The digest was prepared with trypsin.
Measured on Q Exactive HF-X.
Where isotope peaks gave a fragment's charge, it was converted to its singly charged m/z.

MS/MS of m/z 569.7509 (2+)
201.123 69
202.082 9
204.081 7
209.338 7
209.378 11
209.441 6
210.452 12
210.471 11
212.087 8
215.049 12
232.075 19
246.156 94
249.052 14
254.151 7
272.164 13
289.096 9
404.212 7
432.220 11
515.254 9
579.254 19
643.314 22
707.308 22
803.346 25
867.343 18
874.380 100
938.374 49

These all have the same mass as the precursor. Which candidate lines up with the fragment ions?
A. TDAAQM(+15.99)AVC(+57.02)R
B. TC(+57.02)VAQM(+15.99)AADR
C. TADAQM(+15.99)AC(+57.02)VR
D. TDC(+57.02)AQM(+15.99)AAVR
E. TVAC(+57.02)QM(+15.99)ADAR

(E)
Matched ions (b and y): 0 for A, 3 for B, 0 for C, 0 for D and 8 for E.

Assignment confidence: 99%
Peak assignments:
* 201.123 = b2
* 204.081 = internal AC(+57.02)-CO
* 232.075 = internal AC(+57.02)
* 246.156 = y2
* 254.151 = b3-H2O
* 272.164 = b3
* 289.096 = internal C(+57.02)Q
* 432.220 = y4
* 515.254 = y5-CH4SO
* 579.254 = y5
* 643.314 = y6-CH4SO
* 707.308 = y6
* 803.346 = y7-CH4SO
* 867.343 = y7
* 874.380 = y8-CH4SO
* 938.374 = y8